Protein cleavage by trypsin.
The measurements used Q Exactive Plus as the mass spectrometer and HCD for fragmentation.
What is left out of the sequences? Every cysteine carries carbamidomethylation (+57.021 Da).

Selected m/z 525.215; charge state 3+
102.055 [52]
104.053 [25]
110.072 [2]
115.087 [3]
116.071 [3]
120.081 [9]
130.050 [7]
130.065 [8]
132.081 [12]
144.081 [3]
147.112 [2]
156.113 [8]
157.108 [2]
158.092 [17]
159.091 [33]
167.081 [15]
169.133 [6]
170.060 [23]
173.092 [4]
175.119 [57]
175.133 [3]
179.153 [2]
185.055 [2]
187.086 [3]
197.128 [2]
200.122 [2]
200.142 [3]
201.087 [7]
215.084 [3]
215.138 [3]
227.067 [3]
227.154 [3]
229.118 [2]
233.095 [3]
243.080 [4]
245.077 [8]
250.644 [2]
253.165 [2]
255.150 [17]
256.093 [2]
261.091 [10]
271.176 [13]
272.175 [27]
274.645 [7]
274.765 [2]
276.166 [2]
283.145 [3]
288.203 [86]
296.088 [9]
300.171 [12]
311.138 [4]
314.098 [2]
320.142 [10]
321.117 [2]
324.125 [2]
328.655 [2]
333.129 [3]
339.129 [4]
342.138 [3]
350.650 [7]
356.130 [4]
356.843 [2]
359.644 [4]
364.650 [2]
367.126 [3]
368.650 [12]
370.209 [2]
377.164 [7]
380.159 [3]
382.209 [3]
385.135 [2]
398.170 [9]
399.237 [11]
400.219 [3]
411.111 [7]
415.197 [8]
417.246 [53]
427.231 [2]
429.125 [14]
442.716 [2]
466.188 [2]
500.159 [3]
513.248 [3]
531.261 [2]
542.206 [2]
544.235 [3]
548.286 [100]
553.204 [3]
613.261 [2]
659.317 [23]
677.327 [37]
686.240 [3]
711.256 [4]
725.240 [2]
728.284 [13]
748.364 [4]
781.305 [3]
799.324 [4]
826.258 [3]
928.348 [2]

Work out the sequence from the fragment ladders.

The neutral mass calculated from the precursor m/z 525.215 and charge 3+ is 1572.623 Da.

y ions, from the C-terminus, starting at water plus a proton (19.018):
y1 175.119: +156.101 = R
y2 288.203: +113.084 = L/I
y3 417.246: +129.043 = E
y4 548.286: +131.040 = M
y5 677.327: +129.041 = E
y6 748.364: +71.037 = A
From the last y ion up to MH+: 825.27 = a gap, left open

b fragments, read from the N-terminus, starting with one proton (1.007):
b2 300.171: +299.164 = a gap that fits L/I + W (order open)
b3 415.197: +115.026 = D
b4 544.235: +129.038 = E
b? 826.258: +282.023 = a gap, left open

What the steps support is <gap 299.164>DE<gap 282.023>AEMELR; they leave the rest open. L = Leu or Ile.

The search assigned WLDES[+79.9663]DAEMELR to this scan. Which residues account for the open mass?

Gap 299.164 -> WL (299.163)
Gap 282.023 -> S[+79.9663]D (282.025)
The peptide's calculated mass is 1572.617 Da.

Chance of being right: 99%
Ion assignments: 548.286: y4+ | 288.203: y2+ | 175.119: y1+ | 417.246: y3+ | 102.055: immonium E | 677.327: y5+ | 159.091: immonium W | 272.175: a2+ | 104.053: immonium M | 659.317: y5-H2O+ | 158.092: y1-NH3+ | 271.176: y2-NH3+ | 728.284: b6-H3PO4+ | 300.171: b2+ | 399.237: y3-H2O+ | 261.091: int EM | 245.077: int DE | 415.197: b3+ | 274.645: y4++ | 201.087: int AE | 748.364: y6+ | 173.092: int AE-CO | 243.080: int EM-H2O | 799.324: b7-H3PO4+ | 227.067: int DE-H2O | 233.095: int EM-CO | 544.235: b4+ | 826.258: b6+ | 400.219: y3-NH3+ | 229.118: int LD | 613.261: b5-H3PO4+ | 200.122: y3-H2O++ | 531.261: y4-NH3+ | 157.108: y1-H2O+